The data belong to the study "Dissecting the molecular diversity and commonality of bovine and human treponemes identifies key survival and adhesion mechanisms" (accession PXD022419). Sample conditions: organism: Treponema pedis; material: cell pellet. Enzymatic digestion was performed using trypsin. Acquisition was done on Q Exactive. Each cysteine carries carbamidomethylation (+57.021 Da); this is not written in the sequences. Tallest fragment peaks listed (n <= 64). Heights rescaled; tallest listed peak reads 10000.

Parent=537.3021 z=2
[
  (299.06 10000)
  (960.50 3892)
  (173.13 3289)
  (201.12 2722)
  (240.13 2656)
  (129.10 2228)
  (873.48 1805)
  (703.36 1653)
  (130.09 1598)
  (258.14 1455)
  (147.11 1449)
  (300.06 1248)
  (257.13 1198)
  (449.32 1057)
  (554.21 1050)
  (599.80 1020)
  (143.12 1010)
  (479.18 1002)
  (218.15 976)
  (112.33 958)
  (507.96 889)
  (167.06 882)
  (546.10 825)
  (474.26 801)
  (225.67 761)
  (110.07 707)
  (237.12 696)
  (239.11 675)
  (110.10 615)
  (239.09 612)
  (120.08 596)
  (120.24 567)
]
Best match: ISGLTQQQAK, very strong, 99%
Modifications: none
Elemental formula: C45H80N14O16
Calculated mass: 1072.5877 Da
Error: +1.8 ppm
Matched intensity: 51%
Cleavages seen: 7 of 9
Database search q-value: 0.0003
Protein match: Ribonuclease Y (rny, S6A3K1)
Protein positions: 136-145
Precursor neutral mass: 1072.590 Da
Stretches of unproven order: T5-Q6
Identified fragments:
[
  (299.06 10000) <unknown>
  (960.50 3892) <y9>
  (173.13 3289) <a2>
  (201.12 2722) <b2>
  (240.13 2656) <b3-H2O>
  (129.10 2228) <y1-H2O>
  (873.48 1805) <y8>
  (703.36 1653) <y6>
  (130.09 1598) <y1-NH3>
  (258.14 1455) <b3>
  (147.11 1449) <y1>
  (300.06 1248) <unknown>
  (257.13 1198) <internal QQ>
  (449.32 1057) <unknown>
  (554.21 1050) <unknown>
  (599.80 1020) <unknown>
  (143.12 1010) <unknown>
  (479.18 1002) <unknown>
  (218.15 976) <y2>
  (112.33 958) <unknown>
  (507.96 889) <unknown>
  (167.06 882) <unknown>
  (546.10 825) <unknown>
  (474.26 801) <y4>
  (225.67 761) <unknown>
  (110.07 707) <unknown>
  (237.12 696) <unknown>
  (239.11 675) <unknown>
  (110.10 615) <unknown>
  (239.09 612) <unknown>
  (120.08 596) <unknown>
  (120.24 567) <unknown>
]